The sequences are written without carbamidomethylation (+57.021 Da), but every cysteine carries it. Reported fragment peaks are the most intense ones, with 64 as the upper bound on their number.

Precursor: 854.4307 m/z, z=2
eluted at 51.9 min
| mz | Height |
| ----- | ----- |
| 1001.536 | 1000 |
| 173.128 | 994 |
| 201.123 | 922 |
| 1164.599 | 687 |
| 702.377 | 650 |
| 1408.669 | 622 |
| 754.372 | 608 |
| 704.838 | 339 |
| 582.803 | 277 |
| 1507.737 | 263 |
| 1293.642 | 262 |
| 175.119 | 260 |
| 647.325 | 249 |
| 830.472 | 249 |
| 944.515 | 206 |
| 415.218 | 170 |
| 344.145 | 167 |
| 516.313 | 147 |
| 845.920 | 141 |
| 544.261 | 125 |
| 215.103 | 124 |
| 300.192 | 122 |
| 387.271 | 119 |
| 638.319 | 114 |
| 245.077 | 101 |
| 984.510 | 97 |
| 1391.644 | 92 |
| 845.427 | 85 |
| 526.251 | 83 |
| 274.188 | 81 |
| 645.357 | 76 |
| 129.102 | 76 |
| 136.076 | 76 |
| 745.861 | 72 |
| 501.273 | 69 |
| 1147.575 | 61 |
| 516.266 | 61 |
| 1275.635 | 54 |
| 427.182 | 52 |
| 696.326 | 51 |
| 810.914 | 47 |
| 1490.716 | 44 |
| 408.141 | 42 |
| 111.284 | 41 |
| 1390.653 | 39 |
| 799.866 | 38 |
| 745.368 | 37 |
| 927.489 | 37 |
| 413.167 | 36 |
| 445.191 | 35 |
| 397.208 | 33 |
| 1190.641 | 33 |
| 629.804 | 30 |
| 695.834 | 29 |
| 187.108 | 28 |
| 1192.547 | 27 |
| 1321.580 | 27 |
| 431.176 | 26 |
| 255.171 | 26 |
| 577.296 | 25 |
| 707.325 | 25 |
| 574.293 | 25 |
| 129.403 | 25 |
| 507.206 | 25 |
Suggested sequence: SIVDEYGNKGEEIVR (very strong)
Modifications: none
Chemical formula: C73H118N20O27
Precursor error: -0.4 ppm
Explained intensity: 96%
Observed mass: 1706.847 Da
Stretches of unproven order: none
Assignments:
m/z 136.076: immonium Y
m/z 173.128: a2
m/z 175.119: y1
m/z 187.108: int(VD-CO)
m/z 201.123: b2
m/z 215.103: int(VD)
m/z 245.077: int(DE)
m/z 274.188: y2
m/z 300.192: b3
m/z 344.145: int(VDE)
m/z 387.271: y3
m/z 397.208: b4-H2O
m/z 408.141: int(DEY)
m/z 415.218: b4
m/z 501.273: y9++
m/z 507.206: int(VDEY)
m/z 516.266: a5
m/z 516.313: y4
m/z 526.251: b5-H2O
m/z 544.261: b5
m/z 574.293: y10-NH3++
m/z 582.803: y10++
m/z 638.319: y11-H2O++
m/z 645.357: y5
m/z 647.325: y11++
m/z 695.834: y12-H2O++
m/z 696.326: y12-NH3++
m/z 702.377: y6
m/z 704.838: y12++
m/z 707.325: b6
m/z 745.368: y13-H2O++
m/z 745.861: y13-NH3++
m/z 754.372: y13++
m/z 810.914: y14++
m/z 830.472: y7
m/z 845.427: parent-H2O++
m/z 845.920: parent-NH3++
m/z 927.489: y8-NH3
m/z 944.515: y8
m/z 984.510: y9-NH3
m/z 1001.536: y9
m/z 1147.575: y10-NH3
m/z 1164.599: y10
m/z 1192.547: b11
m/z 1275.635: y11-H2O
m/z 1293.642: y11
m/z 1321.580: b12
m/z 1390.653: y12-H2O
m/z 1391.644: y12-NH3
m/z 1408.669: y12
m/z 1490.716: y13-NH3
m/z 1507.737: y13

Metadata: Proteins were subjected to digestion with trypsin. Mass spectrometer Orbitrap Exploris 480, fragmentation HCD.